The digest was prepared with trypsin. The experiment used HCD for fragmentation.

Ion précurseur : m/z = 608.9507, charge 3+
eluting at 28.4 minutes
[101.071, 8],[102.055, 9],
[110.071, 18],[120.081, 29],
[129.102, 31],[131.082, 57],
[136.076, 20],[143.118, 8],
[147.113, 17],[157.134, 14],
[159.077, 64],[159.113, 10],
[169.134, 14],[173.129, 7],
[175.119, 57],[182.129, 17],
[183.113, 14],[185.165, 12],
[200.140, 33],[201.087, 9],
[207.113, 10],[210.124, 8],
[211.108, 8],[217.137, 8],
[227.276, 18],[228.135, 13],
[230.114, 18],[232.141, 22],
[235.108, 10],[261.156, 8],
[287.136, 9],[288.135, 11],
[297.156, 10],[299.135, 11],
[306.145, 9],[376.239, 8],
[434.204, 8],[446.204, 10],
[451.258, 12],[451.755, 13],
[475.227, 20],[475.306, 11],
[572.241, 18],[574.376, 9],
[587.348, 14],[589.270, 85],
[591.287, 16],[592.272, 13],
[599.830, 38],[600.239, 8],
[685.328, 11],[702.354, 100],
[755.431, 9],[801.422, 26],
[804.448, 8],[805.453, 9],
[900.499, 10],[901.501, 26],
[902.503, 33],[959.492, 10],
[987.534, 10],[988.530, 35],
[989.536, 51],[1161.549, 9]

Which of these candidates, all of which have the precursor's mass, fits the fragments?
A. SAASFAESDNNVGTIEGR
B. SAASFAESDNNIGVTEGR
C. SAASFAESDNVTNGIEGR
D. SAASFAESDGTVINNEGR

D
b and y ions that find a matching peak: 6 for A, 6 for B, 6 for C and 10 for D.

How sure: near certain
Interpreted peaks: 102.055 (E immonium), 120.081 (F immonium), 131.082 (a2), 159.077 (b2), 175.119 (y1), 200.140 (int. IN-CO), 201.087 (int. AE), 207.113 (int. SF-CO), 228.135 (int. IN), 230.114 (b3), 232.141 (y2), 235.108 (int. SF), 288.135 (int. ASF-H2O), 299.135 (b4-H2O), 306.145 (int. ASF), 446.204 (b5-H2O), 475.227 (y4), 572.241 (y5-NH3), 589.270 (y5), 685.328 (y6-NH3), 702.354 (y6), 801.422 (y7), 959.492 (y9), 1161.549 (y11)